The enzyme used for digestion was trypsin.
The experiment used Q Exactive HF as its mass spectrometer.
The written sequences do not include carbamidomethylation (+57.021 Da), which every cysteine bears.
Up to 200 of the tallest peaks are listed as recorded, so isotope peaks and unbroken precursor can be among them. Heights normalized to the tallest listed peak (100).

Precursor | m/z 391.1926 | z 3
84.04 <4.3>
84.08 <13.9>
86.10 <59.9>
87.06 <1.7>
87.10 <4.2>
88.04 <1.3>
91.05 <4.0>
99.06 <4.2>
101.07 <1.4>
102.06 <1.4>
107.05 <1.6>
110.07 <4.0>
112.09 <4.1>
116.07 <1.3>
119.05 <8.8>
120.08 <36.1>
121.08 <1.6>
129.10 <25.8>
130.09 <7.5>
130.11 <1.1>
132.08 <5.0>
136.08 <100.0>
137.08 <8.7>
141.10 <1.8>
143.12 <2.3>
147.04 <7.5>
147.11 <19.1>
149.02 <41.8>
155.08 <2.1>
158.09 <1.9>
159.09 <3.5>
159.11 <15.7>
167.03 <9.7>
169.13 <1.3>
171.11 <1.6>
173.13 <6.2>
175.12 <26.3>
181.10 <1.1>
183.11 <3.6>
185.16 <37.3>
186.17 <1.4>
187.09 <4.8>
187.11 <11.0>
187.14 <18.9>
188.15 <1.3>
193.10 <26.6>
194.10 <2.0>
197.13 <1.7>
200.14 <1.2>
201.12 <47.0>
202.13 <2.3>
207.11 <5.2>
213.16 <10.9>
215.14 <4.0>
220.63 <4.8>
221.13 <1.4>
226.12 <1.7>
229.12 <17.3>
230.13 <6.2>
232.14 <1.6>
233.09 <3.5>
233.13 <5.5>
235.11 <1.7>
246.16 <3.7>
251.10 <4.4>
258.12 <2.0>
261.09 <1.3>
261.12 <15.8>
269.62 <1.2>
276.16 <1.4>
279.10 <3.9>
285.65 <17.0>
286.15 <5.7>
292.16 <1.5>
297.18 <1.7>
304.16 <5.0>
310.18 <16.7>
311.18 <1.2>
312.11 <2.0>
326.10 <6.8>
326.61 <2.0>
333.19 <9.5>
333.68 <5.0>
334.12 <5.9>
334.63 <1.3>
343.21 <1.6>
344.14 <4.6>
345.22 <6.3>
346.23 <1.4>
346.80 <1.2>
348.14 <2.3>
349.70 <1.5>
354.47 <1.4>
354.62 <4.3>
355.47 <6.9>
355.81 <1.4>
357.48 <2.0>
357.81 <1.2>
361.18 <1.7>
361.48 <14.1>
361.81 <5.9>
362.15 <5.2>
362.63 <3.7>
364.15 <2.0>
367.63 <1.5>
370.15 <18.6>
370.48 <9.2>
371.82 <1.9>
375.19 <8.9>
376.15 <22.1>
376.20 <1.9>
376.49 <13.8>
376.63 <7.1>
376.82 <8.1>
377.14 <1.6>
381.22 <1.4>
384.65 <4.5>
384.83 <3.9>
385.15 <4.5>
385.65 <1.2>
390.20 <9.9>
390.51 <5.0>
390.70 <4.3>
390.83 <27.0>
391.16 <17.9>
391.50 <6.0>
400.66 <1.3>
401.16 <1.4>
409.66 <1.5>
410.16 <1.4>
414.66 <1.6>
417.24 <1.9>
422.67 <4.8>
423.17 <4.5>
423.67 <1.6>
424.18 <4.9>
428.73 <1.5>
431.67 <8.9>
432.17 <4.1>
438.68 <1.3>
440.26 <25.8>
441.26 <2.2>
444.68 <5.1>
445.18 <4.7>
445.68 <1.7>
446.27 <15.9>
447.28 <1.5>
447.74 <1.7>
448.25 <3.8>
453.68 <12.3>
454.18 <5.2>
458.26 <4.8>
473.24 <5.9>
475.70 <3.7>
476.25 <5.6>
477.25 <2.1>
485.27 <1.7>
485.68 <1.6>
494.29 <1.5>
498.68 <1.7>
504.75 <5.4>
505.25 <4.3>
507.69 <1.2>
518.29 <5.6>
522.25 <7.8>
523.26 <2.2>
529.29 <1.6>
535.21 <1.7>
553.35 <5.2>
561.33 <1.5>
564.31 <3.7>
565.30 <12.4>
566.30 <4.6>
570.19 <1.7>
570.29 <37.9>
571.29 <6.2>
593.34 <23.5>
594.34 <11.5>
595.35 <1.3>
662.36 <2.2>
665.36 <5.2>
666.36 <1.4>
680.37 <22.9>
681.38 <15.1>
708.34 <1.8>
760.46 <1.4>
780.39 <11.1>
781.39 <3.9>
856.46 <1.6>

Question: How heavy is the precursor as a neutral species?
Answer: The expression (m/z − 1.00728) × 3 evaluates to 1170.556 Da.

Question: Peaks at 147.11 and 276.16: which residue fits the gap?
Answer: It works out to 129.05, which fits glutamate (E) (residue mass 129.04).

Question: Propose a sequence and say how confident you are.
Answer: YDLDFKNEK 99%

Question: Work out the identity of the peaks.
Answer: 84.04: imm. E-H2O, 84.08: imm. K-NH3, 86.10: imm. L/I, 87.06: imm. N, 87.10: imm. L/I M+1, 88.04: imm. D, 102.06: imm. E, 120.08: imm. F, 121.08: imm. F M+1, 129.10: y1-H2O, 130.09: y1-NH3, 130.11: y1-H2O M+1, 136.08: imm. Y, 137.08: imm. Y M+1, 147.11: y1, 187.09: y3-NH3²⁺, 251.10: a2, 276.16: y2, 279.10: b2, 333.19: y5²⁺, 344.14: int. DLD, 504.75: y8²⁺, 505.25: y8²⁺ M+1, 518.29: y4, 665.36: y5, 780.39: y6, 781.39: y6 M+1
Probably mixed in: VSFTVAR (2+), giving 175.12: y1, 187.11: b2, 246.16: y2, 345.22: y3, 446.27: y4, 593.34: y5, 680.37: y6